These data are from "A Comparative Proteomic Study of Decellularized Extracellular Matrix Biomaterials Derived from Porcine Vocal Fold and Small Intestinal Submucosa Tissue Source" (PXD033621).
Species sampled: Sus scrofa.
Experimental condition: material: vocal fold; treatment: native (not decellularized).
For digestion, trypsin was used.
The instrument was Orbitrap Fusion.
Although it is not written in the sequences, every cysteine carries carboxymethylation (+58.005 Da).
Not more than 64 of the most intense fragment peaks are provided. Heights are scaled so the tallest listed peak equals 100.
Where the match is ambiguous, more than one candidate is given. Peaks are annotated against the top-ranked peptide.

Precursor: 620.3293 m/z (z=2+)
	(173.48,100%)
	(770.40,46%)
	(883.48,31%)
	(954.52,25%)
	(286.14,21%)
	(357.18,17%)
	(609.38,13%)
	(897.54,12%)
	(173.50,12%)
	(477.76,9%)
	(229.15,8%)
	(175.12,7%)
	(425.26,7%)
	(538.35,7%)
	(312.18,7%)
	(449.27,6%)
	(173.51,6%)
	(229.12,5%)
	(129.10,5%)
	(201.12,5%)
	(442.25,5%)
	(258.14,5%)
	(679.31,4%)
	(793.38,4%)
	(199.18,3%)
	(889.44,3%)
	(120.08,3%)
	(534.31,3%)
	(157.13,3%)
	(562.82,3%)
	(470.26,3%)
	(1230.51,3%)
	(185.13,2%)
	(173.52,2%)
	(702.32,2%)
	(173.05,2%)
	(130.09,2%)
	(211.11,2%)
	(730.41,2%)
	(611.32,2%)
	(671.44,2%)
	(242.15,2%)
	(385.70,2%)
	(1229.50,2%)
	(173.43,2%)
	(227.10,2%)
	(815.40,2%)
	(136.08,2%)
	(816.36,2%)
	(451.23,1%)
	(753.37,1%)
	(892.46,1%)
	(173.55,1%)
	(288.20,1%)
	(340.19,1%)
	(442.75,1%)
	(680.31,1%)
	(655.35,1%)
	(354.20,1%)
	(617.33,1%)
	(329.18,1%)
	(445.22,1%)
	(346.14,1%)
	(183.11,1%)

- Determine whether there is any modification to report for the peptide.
  The answer is no.

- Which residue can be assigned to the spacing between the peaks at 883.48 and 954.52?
  Taking the difference yields 71.04, in agreement with alanine (A), residue mass 71.04.

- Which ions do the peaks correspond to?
  y6 770.40
y7 883.48
y8 954.52
b3 286.14
b4 357.18
y5 609.38
y8++ 477.76
y1 175.12
y3 425.26
y4 538.35
y2 312.18
a3 258.14
y9++ 534.31
internal-LA-CO 157.13
y10++ 562.82
b5 470.26
internal-LA 185.13
b7 702.32
b2 173.05
precursor-H2O++ 611.32
internal-GLA 242.15
y6++ 385.70
b8 815.40
y6-NH3 753.37
a4 329.18
internal-ALC 346.14

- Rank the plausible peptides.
  1. DGLALCALIHR - very strong

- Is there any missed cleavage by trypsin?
  There are none.